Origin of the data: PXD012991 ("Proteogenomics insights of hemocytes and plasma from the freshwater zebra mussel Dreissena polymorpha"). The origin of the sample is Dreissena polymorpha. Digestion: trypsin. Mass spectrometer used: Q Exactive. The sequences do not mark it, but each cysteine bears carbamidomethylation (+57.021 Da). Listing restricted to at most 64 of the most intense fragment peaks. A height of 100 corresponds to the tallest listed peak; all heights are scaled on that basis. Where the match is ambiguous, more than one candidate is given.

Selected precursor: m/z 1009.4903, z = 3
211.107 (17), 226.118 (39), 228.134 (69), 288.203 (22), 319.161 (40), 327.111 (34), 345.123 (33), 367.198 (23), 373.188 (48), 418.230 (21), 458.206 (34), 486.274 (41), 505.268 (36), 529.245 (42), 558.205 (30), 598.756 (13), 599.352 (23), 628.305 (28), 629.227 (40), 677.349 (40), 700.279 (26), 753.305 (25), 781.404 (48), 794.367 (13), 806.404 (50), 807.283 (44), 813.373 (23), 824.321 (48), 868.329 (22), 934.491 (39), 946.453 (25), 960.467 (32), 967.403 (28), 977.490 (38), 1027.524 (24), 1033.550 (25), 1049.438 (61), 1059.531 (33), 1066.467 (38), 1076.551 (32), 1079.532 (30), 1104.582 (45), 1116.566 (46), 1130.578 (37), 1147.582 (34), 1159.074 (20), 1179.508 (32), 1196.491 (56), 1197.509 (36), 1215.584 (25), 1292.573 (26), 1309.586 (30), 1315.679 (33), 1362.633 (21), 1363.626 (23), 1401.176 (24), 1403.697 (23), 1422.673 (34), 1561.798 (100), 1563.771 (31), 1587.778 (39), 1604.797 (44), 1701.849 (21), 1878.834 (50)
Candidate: MGYAGNTEPQFIIPSCIAVK(carb)ETASVGDK
Confidence in the match: 0.40
Precursor neutral mass: 3025.449 Da
Matched peaks: 319.161 y3+, 418.230 y4+, 505.268 y5+, 677.349 y7+, 806.404 y8+, 977.490 y9+, 1076.551 y10+, 1147.582 y11+, 1604.797 y15+, 824.321 b8+, 1049.438 b10+, 1196.491 b11+, 1309.586 b12+, 1422.673 b13+, 960.467 y9-NH3+, 1059.531 y10-NH3+, 1130.578 y11-NH3+, 1403.697 y13-NH3+, 1587.778 y15-NH3+, 807.283 b8-NH3+, 1292.573 b12-NH3+, 327.111 int PSC-H2O, 345.123 int PSC, 373.188 int PQF, 458.206 int IPSC, 486.274 int PQFI, 529.245 int PSCIA, 599.352 int PQFII